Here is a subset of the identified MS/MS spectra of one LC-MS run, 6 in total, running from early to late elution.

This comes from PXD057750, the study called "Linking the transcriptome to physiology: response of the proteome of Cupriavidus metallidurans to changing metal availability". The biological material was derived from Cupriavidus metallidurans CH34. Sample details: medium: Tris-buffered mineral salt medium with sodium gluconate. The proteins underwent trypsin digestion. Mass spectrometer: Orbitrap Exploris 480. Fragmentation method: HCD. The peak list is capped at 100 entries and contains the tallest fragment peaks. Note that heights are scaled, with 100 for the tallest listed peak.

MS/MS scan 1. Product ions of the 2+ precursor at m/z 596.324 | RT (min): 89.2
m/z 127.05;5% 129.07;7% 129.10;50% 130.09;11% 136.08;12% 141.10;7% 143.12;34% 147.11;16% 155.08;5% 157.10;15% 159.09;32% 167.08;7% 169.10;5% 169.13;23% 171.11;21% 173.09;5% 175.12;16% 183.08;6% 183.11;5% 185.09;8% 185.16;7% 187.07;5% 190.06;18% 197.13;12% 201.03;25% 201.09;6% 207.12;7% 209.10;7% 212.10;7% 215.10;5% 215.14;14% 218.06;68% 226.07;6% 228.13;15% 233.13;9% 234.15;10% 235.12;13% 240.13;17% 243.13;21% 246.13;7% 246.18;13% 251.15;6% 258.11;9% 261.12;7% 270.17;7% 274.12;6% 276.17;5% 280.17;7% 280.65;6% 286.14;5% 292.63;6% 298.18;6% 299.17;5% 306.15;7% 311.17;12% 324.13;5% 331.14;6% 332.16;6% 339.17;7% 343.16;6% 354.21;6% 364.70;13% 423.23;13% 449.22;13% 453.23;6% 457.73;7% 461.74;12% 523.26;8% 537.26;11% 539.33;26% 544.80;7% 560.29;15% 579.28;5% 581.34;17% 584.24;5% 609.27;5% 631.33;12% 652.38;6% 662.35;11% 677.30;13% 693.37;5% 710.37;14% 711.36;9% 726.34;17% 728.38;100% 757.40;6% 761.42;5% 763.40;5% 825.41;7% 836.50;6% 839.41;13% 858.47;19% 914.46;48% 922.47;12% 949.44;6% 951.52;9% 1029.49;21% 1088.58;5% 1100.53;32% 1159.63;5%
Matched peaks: y1 147.11, y2 246.18, y5 579.28, y6 726.34, y7 825.41, y8 922.47, y8^2 461.74, b2 171.11, y1-H2O 129.10, y1-NH3 130.09, y6-CH4SO 662.35, y7-CH4SO 761.42, y8-CH4SO 858.47, a2 143.12
Suggested sequence: LGVPVFM[Oxidation]ADVK
Certainty: highly likely
Modifications: oxidation on M7
Share of listed intensity explained: 19%
Precursor neutral mass: 1190.633 Da
Apparently also in the isolation window: GC[Carbamidomethyl]LEAGVADWPAHFTR, charge 3, m/z 596.28; its peaks: y1 175.12, b2 218.06, y2 276.17, b3 331.14, y3 423.23, y4 560.29, y5 631.33, y6 728.38, y7 914.46, y8 1029.49, y9 1100.53

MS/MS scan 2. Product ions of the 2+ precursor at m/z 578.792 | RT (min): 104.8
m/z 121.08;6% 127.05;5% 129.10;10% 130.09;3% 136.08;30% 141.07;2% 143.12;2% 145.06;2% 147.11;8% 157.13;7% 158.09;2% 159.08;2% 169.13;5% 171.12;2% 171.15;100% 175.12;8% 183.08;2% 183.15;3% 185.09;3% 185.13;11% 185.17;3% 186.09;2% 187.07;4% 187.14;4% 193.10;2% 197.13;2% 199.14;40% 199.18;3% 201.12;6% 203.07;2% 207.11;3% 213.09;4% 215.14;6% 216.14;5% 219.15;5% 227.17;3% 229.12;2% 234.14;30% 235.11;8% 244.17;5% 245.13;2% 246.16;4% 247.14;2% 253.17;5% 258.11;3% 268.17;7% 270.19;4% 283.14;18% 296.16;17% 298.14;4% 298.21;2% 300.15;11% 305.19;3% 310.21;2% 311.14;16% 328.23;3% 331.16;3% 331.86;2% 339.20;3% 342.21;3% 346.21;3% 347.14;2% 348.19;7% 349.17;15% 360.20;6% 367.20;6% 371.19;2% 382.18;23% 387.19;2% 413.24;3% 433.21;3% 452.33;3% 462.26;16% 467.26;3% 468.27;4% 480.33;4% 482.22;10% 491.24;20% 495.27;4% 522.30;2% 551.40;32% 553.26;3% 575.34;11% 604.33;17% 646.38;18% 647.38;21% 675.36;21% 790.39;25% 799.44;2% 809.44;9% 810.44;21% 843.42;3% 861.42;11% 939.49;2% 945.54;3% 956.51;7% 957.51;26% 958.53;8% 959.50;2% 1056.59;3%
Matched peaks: y1 175.12, y2 246.16, y3 360.20, y4 491.24, y5 604.33, y6 675.36, y7 790.39, y8 861.42, b2 183.08, b3 296.16, b4 367.20, b5 482.22, b6 553.26, y1-NH3 158.09, y7-NH3^2 387.19, y8-H2O 843.42, y9-H2O 956.51, a3 268.17, a4 339.20, internal-ADA 258.11, internal-LAD 300.15, internal-ALAD 371.19
Suggested sequence: [Gln->pyro-Glu]-QALADALMNAR
Certainty: almost certain
Modifications: cyclisation to pyroglutamate on the N-terminus
Share of listed intensity explained: 23%
Precursor neutral mass: 1155.569 Da
Apparently also in the isolation window: VVFYALLDSK, charge 2, m/z 577.83; its peaks: y1 147.11, b2 199.14, y2 234.14, b3 346.21, y3 349.17, y4 462.26, y5 575.34, y6 646.38, y7 809.44

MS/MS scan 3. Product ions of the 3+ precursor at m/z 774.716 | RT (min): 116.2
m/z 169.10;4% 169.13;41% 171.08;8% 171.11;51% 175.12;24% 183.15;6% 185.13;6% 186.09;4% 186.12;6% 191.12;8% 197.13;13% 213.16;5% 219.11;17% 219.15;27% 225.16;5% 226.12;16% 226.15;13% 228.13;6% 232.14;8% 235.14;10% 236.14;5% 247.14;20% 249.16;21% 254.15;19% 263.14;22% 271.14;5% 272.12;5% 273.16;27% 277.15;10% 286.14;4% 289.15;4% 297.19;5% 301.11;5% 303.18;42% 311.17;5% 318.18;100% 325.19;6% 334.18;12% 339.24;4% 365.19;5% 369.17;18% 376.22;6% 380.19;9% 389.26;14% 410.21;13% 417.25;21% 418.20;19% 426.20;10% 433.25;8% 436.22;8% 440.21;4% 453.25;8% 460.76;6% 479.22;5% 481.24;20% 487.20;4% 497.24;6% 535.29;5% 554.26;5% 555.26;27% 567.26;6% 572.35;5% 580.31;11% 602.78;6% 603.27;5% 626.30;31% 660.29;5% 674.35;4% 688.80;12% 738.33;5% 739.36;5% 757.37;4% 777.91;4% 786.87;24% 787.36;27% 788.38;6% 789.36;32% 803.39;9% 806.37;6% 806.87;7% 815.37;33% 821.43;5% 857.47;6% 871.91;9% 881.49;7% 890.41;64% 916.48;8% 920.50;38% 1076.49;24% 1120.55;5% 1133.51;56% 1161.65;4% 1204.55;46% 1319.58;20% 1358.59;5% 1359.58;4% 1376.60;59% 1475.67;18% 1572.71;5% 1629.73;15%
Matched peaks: y1 175.12, y2 232.14, y3 303.18, y4 418.20, y5 555.26, y6 626.30, y7 789.36, y8 890.41, y9 1076.49, y10 1133.51, y10^2 567.26, y11 1204.55, y11^2 602.78, y12 1319.58, y12^2 660.29, y13 1376.60, y13^2 688.80, y14 1475.67, y14^2 738.33, y15 1572.71, y15^2 786.87, y16 1629.73, y16^2 815.37, y17^2 871.91, b2 171.11, b3 318.18, b4 417.25, b5 580.31, y13-H2O 1358.59, y13-NH3 1359.58, y16-H2O^2 806.37, y16-NH3^2 806.87, a4 389.26, internal-PV-CO 169.13, internal-AF-CO 191.12, internal-PV 197.13, internal-AF 219.11, internal-FV-CO 219.15, internal-VY-CO 235.14, internal-FV 247.14, internal-YI-CO 249.16, internal-GPV 254.15, internal-VY 263.14, internal-VGD 272.12, internal-YI 277.15, internal-GDAG 301.11, internal-GPVG 311.17, internal-YIG 334.18, internal-PVGD 369.17, internal-VYI 376.22, internal-FVY 410.21, internal-VYIG 433.25, internal-PVGDA 440.21, internal-AFVY 481.24, internal-YAHD 487.20, internal-PVGDAG 497.24, y15^2+i 787.36
Suggested sequence: VAFVYIGPVGDAGWTYAHDAGR
Certainty: almost certain
Modifications: none
Share of listed intensity explained: 78%
Precursor neutral mass: 2321.126 Da

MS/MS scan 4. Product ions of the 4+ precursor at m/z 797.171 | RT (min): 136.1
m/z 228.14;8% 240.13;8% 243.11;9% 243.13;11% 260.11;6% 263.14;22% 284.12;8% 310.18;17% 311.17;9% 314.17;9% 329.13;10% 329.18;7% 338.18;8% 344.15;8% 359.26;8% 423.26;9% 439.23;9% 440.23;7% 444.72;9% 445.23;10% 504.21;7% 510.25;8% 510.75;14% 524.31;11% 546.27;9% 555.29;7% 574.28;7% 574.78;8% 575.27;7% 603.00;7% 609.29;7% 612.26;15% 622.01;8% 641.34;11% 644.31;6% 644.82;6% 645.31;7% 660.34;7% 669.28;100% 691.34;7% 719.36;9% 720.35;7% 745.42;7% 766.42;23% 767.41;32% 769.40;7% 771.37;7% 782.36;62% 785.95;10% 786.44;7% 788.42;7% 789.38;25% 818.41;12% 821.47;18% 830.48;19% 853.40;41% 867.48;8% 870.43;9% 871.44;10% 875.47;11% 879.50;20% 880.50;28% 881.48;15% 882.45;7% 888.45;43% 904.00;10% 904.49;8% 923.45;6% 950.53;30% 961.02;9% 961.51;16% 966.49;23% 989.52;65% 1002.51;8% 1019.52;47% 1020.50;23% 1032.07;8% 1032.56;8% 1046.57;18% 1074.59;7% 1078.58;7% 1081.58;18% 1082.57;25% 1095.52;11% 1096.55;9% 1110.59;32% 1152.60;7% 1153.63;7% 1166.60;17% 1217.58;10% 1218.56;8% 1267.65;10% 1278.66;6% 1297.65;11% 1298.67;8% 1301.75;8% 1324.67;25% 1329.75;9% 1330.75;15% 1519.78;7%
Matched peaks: y2 338.18, y4 612.26, y5 669.28, y6 782.36, y7 853.40, y8 966.49, y9 1095.52, b3 314.17, b15^2 745.42, b17^2 830.48, b18^2 904.00, b18^3 603.00, b19^3 622.01, b20^2 961.02, b21^2 989.52, b23^2 1110.59, y25-NH3^2 1298.67, b6-H2O 555.29, b16-H2O^2 785.95, b16-NH3^2 786.44, b17-H2O^2 821.47, internal-GGL 228.14, b20^2+i 961.51
Suggested sequence: ALEASTKPIVAAIHSVAM[Oxidation]GGGLELALGC[Carbamidomethyl]NYR
Certainty: highly likely
Modifications: oxidation on M18 and carbamidomethylation on C28
Share of listed intensity explained: 35%
Precursor neutral mass: 3184.655 Da
Apparently also in the isolation window: APADGYTLVMAGSAMAINQTLYK, charge 3, m/z 796.07; its peaks: b3 240.13, y2 310.18, y3 423.26, y4 524.31, b8 789.38, b9 888.45, y8 950.53, y10 1152.60

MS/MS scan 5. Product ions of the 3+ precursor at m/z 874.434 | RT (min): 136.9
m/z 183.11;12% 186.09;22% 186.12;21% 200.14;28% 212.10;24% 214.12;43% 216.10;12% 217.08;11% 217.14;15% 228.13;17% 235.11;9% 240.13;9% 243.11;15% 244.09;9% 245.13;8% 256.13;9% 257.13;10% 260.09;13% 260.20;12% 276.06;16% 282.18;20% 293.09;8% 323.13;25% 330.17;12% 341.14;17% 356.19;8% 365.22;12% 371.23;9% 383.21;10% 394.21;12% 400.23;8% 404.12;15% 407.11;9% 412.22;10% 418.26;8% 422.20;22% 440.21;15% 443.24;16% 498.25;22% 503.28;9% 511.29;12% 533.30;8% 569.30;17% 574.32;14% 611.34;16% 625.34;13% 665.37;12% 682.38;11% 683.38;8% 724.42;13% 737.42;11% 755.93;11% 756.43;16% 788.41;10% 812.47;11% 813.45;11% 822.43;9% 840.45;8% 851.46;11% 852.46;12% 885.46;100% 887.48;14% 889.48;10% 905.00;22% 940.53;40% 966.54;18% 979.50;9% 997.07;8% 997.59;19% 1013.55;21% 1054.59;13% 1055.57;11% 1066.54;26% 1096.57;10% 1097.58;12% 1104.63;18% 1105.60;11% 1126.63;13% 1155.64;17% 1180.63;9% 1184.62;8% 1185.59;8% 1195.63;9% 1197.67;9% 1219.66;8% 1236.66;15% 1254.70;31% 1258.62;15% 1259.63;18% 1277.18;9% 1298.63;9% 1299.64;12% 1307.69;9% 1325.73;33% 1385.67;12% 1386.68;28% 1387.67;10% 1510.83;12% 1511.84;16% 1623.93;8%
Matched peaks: y2 260.20, y5 503.28, y6 574.32, y9 979.50, y10 1066.54, y12 1236.66, y13 1307.69, b4 341.14, b5 440.21, b16 1385.67, b4-H2O 323.13, b5-H2O 422.20, a3 212.10, a5 412.22
Suggested sequence: [Gln->pyro-Glu]-QGATVIGTATSESGAAGISEYLAGEGLK
Certainty: highly likely
Modifications: cyclisation to pyroglutamate on the N-terminus
Share of listed intensity explained: 15%
Precursor neutral mass: 2620.280 Da

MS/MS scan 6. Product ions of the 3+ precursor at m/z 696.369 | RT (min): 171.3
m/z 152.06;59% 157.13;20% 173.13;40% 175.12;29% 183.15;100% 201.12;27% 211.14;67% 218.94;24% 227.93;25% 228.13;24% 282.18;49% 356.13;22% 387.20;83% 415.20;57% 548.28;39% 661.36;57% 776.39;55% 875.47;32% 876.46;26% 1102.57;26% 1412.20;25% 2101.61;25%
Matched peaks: y1 175.12, y4 548.28, y5 661.36, y6 776.39, y7 875.47, b2 201.12, a2 173.13, internal-GAV 228.13
Suggested sequence: SIGNIVQC[Carbamidomethyl]IGAVVDIEFPR
Certainty: highly likely
Modifications: carbamidomethylation on C8
Share of listed intensity explained: 33%
Precursor neutral mass: 2086.085 Da